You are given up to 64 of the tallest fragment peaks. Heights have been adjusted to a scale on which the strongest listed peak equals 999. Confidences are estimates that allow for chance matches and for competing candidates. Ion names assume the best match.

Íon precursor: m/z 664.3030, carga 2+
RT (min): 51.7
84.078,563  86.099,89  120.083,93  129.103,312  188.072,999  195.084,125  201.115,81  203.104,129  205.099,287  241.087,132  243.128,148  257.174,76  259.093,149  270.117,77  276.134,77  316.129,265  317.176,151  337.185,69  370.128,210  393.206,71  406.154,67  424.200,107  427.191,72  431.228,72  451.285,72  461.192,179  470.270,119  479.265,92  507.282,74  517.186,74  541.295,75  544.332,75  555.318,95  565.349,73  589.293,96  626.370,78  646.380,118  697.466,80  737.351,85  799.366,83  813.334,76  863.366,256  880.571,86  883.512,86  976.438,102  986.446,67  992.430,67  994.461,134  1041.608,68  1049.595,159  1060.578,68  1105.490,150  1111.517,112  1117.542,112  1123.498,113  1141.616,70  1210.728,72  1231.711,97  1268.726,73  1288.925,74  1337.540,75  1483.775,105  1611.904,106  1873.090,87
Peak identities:
205.099 → y1
259.093 → b2
994.461 → b8
1123.498 → b9
316.129 → y2-H2O
370.128 → b3-H2O
517.186 → b4-H2O
863.366 → b7-H2O
976.438 → b8-H2O
1105.490 → b9-H2O
86.099 → L/I immonium
120.083 → F immonium
Best match: EEEFM[Oxidation]KALEW
Confidence: 90%
Also possible: none in contention
Modifications: oxidation on M5 | Elemental formula: C60H86N12O20S | Precursor mass error: +8.5 ppm | Intensity explained: 23% | Backbone bonds with an ion: 3 of 9 | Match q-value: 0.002 | Protein: Testis-expressed protein 9 (TEX9, Q8N6V9) | Location: 379-388 | Observed mass: 1326.591 Da | Residues whose order the peaks leave open: E3-L8

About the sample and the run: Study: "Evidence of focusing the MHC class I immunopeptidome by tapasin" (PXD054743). Sample origin: Homo sapiens. The study asks whether the peptide-editing chaperone tapasin focuses the MHC class I peptide repertoire toward high-affinity ligands. MHC class I peptides were eluted from 721.220 cells engineered to express tapasin and one of three closely related allomorphs: HLA-B*44:02 (tapasin dependent), HLA-B*44:05 (tapasin independent) or HLA-B*44:05 W147A (tapasin dependent). The peptides of each line were fractionated into pools and analysed by mass spectrometry. Sample details: strain: LCL 721.220; material: B-lymphoblast cell line; genotype: HLA-B*44:02 with tapasin; extract: MHC class I immunoaffinity purified peptides, acid eluted; fraction: 5. Proteolytic digestion was not part of the sample preparation. The instrument in this experiment was TripleTOF 5600.